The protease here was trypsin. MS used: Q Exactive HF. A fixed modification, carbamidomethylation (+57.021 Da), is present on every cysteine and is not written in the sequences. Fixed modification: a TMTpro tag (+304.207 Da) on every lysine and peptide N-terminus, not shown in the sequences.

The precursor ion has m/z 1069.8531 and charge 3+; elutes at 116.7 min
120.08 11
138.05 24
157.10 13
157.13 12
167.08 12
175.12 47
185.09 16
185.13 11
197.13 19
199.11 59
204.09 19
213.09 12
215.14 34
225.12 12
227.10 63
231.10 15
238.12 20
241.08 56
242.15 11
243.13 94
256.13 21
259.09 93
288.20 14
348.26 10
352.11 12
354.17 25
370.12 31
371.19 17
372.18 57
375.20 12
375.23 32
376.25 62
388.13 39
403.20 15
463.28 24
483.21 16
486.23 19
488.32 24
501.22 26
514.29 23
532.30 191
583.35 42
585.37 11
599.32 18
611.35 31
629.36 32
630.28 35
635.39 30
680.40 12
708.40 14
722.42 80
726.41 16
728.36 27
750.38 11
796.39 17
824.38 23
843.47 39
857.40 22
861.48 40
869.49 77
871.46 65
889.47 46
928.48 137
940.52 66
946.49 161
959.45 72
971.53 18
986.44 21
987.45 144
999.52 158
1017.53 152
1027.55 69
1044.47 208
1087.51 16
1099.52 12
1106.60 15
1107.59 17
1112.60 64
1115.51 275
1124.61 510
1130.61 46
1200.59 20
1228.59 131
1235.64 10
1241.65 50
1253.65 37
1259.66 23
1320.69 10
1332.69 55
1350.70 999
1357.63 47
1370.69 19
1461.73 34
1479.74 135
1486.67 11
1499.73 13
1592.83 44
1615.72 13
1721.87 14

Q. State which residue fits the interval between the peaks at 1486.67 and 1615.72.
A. A gap of 129.05 fits glutamate (E), residue mass 129.04.

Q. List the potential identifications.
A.
#1 ASS[+79.9663]PPYGALEEELEPEPSAFSFLSLR: 98%

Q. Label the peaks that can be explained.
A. [(1350.70, "y12"), (1124.61, "y10"), (1115.51, "b8"), (1044.47, "b7"), (532.30, "b3-H3PO4"), (946.49, "b7-H3PO4"), (1017.53, "b8-H3PO4"), (987.45, "b6"), (1479.74, "y13"), (1228.59, "b9"), (243.13, "int. LE"), (259.09, "int. EE"), (722.42, "y6"), (869.49, "y7"), (959.45, "a6"), (1027.55, "y9"), (940.52, "y8"), (227.10, "int. EP"), (376.25, "b1"), (199.11, "int. EP-CO"), (372.18, "int. LEE"), (241.08, "int. EE-H2O"), (1332.69, "y12-H2O"), (175.12, "y1"), (1357.63, "b10"), (1130.61, "b9-H3PO4"), (889.47, "b6-H3PO4"), (1592.83, "y14"), (388.13, "int. EEE"), (1253.65, "y11"), (630.28, "b3"), (1461.73, "y13-H2O"), (215.14, "int. LE-CO"), (375.23, "y3"), (629.36, "b4-H3PO4"), (370.12, "int. EEE-H2O"), (635.39, "y5"), (501.22, "int. LEEE"), (354.17, "int. LEE-H2O"), (488.32, "y4"), (463.28, "b2"), (1259.66, "b10-H3PO4"), (824.38, "b5"), (256.13, "int. PSA"), (1200.59, "a9"), (238.12, "int. PSA-H2O"), (486.23, "int. PPYGA"), (599.32, "int. PPYGAL"), (1107.59, "y10-NH3"), (371.19, "int. GALE"), (796.39, "a5"), (185.09, "int. PS"), (726.41, "b5-H3PO4"), (1087.51, "a8"), (231.10, "int. EE-CO"), (1106.60, "y10-H2O"), (403.20, "int. PSAF"), (288.20, "y2"), (1721.87, "y15"), (1615.72, "b12"), (157.10, "int. PS-CO"), (167.08, "int. PS-H2O"), (225.12, "int. LE-H2O"), (157.13, "int. AL-CO"), (120.08, "imm(F)"), (242.15, "int. GAL"), (185.13, "int. AL"), (1486.67, "b11"), (1235.64, "y11-H2O"), (348.26, "a1")]

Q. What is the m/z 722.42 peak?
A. The peak at m/z 722.42 is assigned to y6, which represents the last 6 residues (SFLSLR), charge 1+.

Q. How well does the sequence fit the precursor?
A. Against the calculated m/z of 1069.8535, the error is -0.3 ppm.